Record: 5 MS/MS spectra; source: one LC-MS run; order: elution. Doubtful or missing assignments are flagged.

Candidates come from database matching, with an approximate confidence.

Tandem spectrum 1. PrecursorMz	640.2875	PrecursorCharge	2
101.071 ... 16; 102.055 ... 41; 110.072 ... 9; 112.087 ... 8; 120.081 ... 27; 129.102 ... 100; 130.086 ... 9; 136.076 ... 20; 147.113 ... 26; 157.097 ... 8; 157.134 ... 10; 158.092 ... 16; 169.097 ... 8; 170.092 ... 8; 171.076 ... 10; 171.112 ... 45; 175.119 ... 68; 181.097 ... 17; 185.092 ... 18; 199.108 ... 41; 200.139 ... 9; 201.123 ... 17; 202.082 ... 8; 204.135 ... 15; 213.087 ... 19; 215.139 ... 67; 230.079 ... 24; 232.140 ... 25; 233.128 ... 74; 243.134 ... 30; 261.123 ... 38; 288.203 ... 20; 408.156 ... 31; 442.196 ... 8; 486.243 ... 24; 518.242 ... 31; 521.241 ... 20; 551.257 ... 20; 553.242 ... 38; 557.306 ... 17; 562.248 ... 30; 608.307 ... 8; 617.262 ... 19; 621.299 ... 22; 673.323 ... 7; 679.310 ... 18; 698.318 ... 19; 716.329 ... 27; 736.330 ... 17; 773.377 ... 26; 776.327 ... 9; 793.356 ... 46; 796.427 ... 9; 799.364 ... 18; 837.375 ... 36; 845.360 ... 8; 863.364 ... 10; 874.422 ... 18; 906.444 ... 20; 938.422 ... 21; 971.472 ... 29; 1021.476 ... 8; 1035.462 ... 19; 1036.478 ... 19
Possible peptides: {"GSNDLNQNFDR": 0.95}
Precursor mass error: +1.2 ppm; Matched intensity: 17%; Precursor neutral mass: 1278.560 Da
Annotated peaks: 175.12 is y1, 793.36 is y6, 120.08 is immonium F, 551.26 is y4, 906.44 is y7, 679.31 is y5, 158.09 is y1-NH3, 101.07 is immonium Q, 776.33 is y6-NH3, 112.09 is immonium R-NH3, 1021.48 is y8

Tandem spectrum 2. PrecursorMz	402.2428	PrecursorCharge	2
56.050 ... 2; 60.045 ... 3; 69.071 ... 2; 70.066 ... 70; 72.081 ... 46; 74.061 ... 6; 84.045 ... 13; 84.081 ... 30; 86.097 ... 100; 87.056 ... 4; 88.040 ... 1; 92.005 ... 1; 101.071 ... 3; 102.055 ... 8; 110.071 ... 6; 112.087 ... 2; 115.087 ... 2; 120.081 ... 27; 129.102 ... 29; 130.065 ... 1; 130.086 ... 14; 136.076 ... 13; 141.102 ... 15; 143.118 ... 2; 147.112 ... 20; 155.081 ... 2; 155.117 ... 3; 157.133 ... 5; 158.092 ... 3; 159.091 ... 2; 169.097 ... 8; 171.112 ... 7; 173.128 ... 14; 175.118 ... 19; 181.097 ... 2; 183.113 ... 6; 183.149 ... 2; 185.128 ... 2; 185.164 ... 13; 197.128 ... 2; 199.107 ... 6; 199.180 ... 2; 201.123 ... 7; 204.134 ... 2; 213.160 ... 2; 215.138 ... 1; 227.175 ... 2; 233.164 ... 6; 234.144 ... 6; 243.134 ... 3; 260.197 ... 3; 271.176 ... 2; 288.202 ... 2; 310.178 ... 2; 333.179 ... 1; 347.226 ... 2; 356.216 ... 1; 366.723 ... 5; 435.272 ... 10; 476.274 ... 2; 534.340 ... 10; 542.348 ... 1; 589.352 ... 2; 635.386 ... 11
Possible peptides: {"APTVFLR": 0.90}
Precursor mass error: +1.1 ppm; Matched intensity: 63%; Precursor neutral mass: 802.471 Da
Annotated peaks: 86.10 is immonium L/I, 70.07 is immonium P, 72.08 is immonium V, 120.08 is immonium F, 175.12 is y1, 141.10 is a2, 173.13 is int(TV-CO), 635.39 is y5, 435.27 is y3, 534.34 is y4, 169.10 is b2, 201.12 is int(TV), 171.11 is int(PT-CO), 183.11 is int(TV-H2O), 199.11 is int(PT), 74.06 is immonium T, 366.72 is y6++, 158.09 is y1-NH3, 288.20 is y2, 181.10 is int(PT-H2O), 112.09 is immonium R-NH3, 271.18 is y2-NH3

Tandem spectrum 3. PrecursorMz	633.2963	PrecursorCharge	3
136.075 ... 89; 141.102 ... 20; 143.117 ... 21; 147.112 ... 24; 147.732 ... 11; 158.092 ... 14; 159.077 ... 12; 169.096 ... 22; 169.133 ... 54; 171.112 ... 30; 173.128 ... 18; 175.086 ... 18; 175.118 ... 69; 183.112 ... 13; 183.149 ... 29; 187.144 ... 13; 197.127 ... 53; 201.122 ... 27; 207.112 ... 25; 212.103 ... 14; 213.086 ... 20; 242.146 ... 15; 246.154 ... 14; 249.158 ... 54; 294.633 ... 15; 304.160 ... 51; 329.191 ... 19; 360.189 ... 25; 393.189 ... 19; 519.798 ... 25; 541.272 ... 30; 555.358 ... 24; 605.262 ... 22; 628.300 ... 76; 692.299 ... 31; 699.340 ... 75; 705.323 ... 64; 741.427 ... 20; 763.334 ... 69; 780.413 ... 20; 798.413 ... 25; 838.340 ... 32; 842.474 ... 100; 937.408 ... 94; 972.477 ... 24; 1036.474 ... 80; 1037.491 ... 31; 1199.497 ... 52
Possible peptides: {"KGEM[+15.9949]NFDVVVASPDAM[+15.9949]R": 0.95}
Precursor mass error: -2.1 ppm; Matched intensity: 40%; Precursor neutral mass: 1896.867 Da
Annotated peaks: 937.41 is b8, 1036.47 is b9, 628.30 is y6-CH4SO, 699.34 is y7-CH4SO, 763.33 is y7, 175.12 is y1, 838.34 is b7, 692.30 is y6, 541.27 is y5-CH4SO, 972.48 is b9-CH4SO, 605.26 is y5, 169.10 is b2-NH3, 393.19 is y3, 329.19 is y3-CH4SO, 158.09 is y1-NH3

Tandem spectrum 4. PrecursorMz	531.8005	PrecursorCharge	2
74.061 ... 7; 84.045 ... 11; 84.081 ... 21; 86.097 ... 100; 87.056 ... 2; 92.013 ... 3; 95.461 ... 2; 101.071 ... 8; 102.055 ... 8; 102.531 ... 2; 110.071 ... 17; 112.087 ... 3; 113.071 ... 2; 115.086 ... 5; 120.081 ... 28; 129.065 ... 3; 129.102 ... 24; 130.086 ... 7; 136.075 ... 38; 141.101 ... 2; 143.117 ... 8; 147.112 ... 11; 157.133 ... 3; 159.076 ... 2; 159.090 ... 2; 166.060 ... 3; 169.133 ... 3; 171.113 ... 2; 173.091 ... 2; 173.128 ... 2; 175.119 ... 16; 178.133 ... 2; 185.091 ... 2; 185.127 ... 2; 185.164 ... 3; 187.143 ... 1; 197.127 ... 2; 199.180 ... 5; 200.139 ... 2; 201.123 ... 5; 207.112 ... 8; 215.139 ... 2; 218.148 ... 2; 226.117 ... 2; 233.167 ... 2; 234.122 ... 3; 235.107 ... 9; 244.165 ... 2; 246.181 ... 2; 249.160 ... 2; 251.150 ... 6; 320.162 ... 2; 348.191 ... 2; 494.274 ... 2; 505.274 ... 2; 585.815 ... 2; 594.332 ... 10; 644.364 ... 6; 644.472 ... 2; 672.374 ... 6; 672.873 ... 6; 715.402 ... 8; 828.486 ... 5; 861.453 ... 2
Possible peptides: {"YAIALNLER": 0.30, "something unlisted": 0.70}
Precursor neutral mass: 1061.586 Da
Annotated peaks: 86.10 is immonium L/I, 136.08 is immonium Y, 175.12 is y1, 84.05 is immonium E-H2O, 235.11 is b2, 207.11 is a2, 102.06 is immonium E, 715.40 is y6, 644.36 is y5, 828.49 is y7, 157.13 is int(AI-CO), 112.09 is immonium R-NH3, 87.06 is immonium N, 185.13 is int(AI), 348.19 is b3

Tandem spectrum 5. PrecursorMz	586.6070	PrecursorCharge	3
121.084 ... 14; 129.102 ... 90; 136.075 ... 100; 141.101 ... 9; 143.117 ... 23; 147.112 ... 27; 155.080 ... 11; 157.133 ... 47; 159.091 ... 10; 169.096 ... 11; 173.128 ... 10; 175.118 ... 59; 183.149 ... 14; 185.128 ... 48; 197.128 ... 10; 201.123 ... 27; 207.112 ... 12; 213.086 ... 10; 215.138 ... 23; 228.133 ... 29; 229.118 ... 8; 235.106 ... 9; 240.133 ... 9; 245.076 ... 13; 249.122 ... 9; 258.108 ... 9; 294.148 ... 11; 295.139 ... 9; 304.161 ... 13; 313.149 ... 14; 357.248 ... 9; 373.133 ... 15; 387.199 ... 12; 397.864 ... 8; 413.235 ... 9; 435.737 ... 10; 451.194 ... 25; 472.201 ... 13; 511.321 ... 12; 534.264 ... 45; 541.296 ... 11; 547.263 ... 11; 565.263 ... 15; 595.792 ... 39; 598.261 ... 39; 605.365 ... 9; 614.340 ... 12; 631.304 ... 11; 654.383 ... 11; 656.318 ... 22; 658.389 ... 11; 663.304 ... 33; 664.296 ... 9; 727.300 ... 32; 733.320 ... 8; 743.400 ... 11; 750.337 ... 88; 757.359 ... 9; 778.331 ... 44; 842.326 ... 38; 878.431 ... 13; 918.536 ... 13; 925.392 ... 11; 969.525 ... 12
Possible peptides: {"ALVQEDIFDEFM[+15.9949]ER": 0.99}
Precursor mass error: +0.8 ppm; Matched intensity: 36%; Precursor neutral mass: 1756.799 Da
Annotated peaks: 175.12 is y1, 185.13 is b2, 157.13 is a2, 534.26 is y4-CH4SO, 778.33 is y12-H2O++, 598.26 is y4, 842.33 is y6, 663.30 is y5-CH4SO, 727.30 is y5, 451.19 is y3, 656.32 is b6, 373.13 is int(QED), 304.16 is y2, 472.20 is int(VQED), 387.20 is y3-CH4SO, 541.30 is b5

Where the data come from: Enzymatic digestion was performed using trypsin. The measurements were made on Q Exactive.